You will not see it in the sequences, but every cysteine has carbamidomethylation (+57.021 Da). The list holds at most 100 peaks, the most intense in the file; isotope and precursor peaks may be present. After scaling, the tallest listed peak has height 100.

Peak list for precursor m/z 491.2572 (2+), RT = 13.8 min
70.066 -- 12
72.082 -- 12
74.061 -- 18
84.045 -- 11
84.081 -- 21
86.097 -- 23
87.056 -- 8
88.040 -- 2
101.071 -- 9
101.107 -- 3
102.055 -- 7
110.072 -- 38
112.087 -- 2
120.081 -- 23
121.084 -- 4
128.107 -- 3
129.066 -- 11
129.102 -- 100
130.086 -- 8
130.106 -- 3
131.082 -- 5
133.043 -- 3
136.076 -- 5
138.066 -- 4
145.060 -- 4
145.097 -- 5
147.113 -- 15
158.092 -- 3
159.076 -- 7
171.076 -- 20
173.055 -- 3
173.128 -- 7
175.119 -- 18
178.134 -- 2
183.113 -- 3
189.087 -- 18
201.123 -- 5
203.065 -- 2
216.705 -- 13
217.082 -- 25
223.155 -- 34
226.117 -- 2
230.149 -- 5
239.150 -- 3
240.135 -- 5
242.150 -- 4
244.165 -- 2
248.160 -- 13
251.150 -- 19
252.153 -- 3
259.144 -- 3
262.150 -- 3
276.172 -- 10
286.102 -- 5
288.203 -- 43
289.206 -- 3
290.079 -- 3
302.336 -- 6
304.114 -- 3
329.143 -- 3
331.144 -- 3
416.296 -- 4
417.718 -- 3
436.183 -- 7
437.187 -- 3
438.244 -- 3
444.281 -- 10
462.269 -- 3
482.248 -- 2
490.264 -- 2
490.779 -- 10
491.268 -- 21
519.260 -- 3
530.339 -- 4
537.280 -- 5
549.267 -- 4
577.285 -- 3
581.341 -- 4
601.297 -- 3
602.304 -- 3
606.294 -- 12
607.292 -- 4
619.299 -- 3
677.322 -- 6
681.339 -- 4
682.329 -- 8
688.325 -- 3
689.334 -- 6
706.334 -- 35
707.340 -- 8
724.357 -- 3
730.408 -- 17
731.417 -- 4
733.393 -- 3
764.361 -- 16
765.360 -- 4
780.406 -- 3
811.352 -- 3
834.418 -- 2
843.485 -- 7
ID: FKSESDIR - 90%
Chemical formula: C42H68N12O15
Error: +7.3 ppm
Intensity explained: 26%
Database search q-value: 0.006
Ions assigned:
288.203 y2
706.334 y6
86.097 immonium L/I
120.081 immonium F
84.081 immonium K-NH3
175.119 y1
84.045 immonium E-H2O
276.172 b2
707.340 y6 isotope
102.055 immonium E
121.084 immonium F isotope
158.092 y1-NH3
259.144 b2-NH3
619.299 y5
417.718 y7²⁺
289.206 y2 isotope
601.297 y5-H2O
101.107 immonium K
688.325 y6-H2O
834.418 y7
88.040 immonium D
482.248 precursor-H2O²⁺
112.087 immonium R-NH3
Probable co-eluting peptide: TDSAGLCEK (2+, m/z 490.72): y1 147.113, b2 217.082, b3 304.114, y3 436.183, y4 549.267, y5 606.294, y6 677.322, y7 764.361

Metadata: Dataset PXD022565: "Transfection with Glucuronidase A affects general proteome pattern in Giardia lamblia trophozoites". Taxonomy: Giardia duodenalis assemblage B. Experimental condition: strain: WBC6; material: trophozoites; genotype: wild type (untransfected); medium: modified TYI-S-33. Protease used: trypsin. Instrument and fragmentation method: Q Exactive HF, HCD.